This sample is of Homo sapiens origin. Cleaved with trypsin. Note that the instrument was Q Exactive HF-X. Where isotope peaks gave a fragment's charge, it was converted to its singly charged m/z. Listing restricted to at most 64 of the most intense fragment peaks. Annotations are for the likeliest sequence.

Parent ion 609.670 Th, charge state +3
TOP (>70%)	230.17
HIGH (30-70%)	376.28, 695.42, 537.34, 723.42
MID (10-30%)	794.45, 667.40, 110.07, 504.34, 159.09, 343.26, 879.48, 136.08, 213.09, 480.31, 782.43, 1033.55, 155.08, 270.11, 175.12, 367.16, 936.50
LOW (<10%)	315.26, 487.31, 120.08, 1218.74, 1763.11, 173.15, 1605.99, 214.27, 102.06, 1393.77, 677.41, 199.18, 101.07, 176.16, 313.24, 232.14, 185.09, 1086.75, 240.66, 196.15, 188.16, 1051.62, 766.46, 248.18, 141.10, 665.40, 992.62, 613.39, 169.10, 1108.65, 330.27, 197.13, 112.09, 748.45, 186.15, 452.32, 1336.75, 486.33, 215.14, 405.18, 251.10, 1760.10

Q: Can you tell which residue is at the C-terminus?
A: K = lysine.

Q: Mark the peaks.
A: 376.28 = y1, 504.34 = y2, 667.40 = y3, 782.43 = y4, 879.48 = y5, 936.50 = y6, 1033.55 = y7, 343.26 = b1, 480.31 = b2, 240.66 = b2^2+, 537.34 = b3, 723.42 = b4, 794.45 = b5, 486.33 = y2-18, 487.31 = y2-17, 315.26 = a1, 452.32 = a2, 695.42 = a4, 766.46 = a5, 141.10 = int AP-28, 155.08 = int PG, 169.10 = int AP, 185.09 = int PD-28, 213.09 = int PD, 270.11 = int GPD, 367.16 = int PGPD, 101.07 = imm(Q), 110.07 = imm(H), 136.08 = imm(Y), 159.09 = imm(W), 230.17 = whole tag

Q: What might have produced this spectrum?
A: [TMT6plex]-LHGWAPGPDYQK[TMT6plex]
Chance of being right: 0.99

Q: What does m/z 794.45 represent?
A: m/z 794.45: b5, the first 5 residues (LHGWA), charge 1+.